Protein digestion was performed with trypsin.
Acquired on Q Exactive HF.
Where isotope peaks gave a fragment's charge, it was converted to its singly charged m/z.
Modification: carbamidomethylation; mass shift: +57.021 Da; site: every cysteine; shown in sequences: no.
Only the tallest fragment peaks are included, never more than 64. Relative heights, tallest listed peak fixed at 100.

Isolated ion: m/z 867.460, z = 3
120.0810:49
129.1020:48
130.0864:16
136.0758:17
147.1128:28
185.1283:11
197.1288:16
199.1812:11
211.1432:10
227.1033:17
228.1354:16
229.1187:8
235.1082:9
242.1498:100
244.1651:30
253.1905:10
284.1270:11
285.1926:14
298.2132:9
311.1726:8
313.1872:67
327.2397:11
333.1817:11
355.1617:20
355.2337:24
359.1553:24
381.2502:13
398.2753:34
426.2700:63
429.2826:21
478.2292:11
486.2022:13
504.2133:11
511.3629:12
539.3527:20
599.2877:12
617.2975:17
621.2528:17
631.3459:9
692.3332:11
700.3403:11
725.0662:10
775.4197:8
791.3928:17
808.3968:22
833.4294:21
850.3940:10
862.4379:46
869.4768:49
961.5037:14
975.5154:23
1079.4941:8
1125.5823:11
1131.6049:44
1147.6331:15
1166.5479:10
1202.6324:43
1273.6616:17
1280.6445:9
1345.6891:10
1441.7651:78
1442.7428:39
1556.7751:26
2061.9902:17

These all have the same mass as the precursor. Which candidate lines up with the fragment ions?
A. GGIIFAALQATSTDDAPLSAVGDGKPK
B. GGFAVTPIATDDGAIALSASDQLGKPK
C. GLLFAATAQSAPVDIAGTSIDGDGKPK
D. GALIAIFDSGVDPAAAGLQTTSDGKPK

Best fit: D

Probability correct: 99%
Peak assignments: 120.0810 (imm F), 129.1020 (y1-H2O), 130.0864 (y1-NH3), 147.1128 (y1), 185.1283 (AL internal), 242.1498 (b3), 244.1651 (y2), 298.2132 (ALI internal), 311.1726 (PAAA internal), 313.1872 (AAGL internal), 327.2397 (a4), 355.1617 (DPAA internal), 355.2337 (b4), 359.1553 (DSGV internal), 398.2753 (a5), 426.2700 (b5), 429.2826 (y4), 511.3629 (a6), 539.3527 (b6), 631.3459 (y6), 833.4294 (y8), 961.5037 (y9), 1131.6049 (y11), 1202.6324 (y12), 1273.6616 (y13), 1441.7651 (y15), 1556.7751 (y16), 2061.9902 (y21)